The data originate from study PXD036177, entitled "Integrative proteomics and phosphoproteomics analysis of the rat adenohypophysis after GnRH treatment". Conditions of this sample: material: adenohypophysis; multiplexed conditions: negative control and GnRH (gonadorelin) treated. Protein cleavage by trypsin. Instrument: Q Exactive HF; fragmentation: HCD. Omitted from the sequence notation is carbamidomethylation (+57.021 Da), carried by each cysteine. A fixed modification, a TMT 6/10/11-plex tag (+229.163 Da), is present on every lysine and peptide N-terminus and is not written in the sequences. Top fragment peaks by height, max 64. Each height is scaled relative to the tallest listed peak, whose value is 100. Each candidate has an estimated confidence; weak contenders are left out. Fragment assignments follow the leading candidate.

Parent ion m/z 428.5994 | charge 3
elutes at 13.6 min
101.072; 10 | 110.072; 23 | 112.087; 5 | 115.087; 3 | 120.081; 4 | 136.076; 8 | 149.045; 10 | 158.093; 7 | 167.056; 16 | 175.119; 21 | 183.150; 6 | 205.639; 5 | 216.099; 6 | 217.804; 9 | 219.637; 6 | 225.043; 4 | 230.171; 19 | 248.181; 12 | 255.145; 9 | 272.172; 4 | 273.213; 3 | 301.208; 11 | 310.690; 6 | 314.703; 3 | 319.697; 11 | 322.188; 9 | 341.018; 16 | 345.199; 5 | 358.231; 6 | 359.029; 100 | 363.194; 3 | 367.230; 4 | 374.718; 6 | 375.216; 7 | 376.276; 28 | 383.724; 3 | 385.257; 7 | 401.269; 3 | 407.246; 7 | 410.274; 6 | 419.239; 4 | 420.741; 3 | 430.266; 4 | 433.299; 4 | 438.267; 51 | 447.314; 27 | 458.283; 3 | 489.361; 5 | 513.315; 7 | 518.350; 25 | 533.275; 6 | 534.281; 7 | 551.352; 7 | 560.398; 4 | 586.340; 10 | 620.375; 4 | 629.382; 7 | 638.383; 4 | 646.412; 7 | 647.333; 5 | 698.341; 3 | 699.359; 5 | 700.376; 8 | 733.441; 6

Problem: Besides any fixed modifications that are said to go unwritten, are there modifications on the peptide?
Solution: None.

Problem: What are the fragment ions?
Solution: 376.276 y1 +K, 447.314 y2 +A, 518.350 y3 +A, 646.412 y4 +Q, 733.441 y5 +S, 301.208 b1 +A, 438.267 b2 +H, 219.637 b2²⁺, 551.352 b3 +I, 638.383 b4 +S, 319.697 b4²⁺, 383.724 b5²⁺ +Q, 419.239 b6²⁺ +A, 629.382 y4-NH3, 620.375 b4-H2O, 310.690 b4-H2O²⁺, 374.718 b5-H2O²⁺, 375.216 b5-NH3²⁺, 273.213 a1, 410.274 a2, 101.072 immonium Q, 110.072 immonium H, 230.171 tag ion

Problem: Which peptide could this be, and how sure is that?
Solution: AHISQAAK
Assignment confidence: 99%
Next best: nothing close

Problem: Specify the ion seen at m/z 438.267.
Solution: Ion: b2. m/z: 438.267. Corresponds to the first 2 residues (AH), charge 1+.

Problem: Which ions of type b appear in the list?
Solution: b1, b2, b3, b4, b5 and b6.